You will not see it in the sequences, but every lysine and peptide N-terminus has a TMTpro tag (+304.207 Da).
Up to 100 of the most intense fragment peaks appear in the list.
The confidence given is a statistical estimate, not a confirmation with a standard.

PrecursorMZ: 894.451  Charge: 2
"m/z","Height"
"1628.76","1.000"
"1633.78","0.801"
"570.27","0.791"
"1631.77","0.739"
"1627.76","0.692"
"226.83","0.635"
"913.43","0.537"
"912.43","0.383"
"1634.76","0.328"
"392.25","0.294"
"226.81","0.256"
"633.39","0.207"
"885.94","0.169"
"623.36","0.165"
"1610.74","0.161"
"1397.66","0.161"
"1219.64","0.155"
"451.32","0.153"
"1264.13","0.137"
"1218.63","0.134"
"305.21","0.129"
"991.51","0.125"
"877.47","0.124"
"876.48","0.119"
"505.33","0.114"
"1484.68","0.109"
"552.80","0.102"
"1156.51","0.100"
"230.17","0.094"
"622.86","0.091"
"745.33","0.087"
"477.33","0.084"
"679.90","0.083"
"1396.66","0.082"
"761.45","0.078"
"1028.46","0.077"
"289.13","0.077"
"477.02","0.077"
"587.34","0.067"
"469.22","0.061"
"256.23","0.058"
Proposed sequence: SLQQDNLDTYMR [99%]
PTMs: only the fixed ones
Elemental formula: C69[13C]7H123N19[15N]2O26S
Explained intensity: 31%
Backbone bonds with an ion: 7 of 11
Organism: Bdellovibrio bacteriovorus
Neutral mass: 1786.887 Da
Residues the ladder does not order: N6-D8, Y10-R12
What each peak is:
ion	m/z
y2-NH3	289.13
whole tag	305.21
b1	392.25
y3	469.22
a2	477.33
b2	505.33
y4	570.27
b3	633.39
b4	761.45
b5	876.48
b5 isotope	877.47
parent-NH3++	885.94
y7	912.43
b8	1218.63
b8 isotope	1219.64
y11	1396.66

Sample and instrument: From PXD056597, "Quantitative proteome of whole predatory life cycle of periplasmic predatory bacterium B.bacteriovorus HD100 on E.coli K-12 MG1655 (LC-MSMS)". Sample species: Bdellovibrio bacteriovorus HD100. Sample conditions: strain: HD100 and K-12 MG1655; material: cell pellet; genotype: wild type; medium: Ca/HEPES buffer. Protease used: trypsin. MS/MS acquired on Orbitrap Fusion Lumos.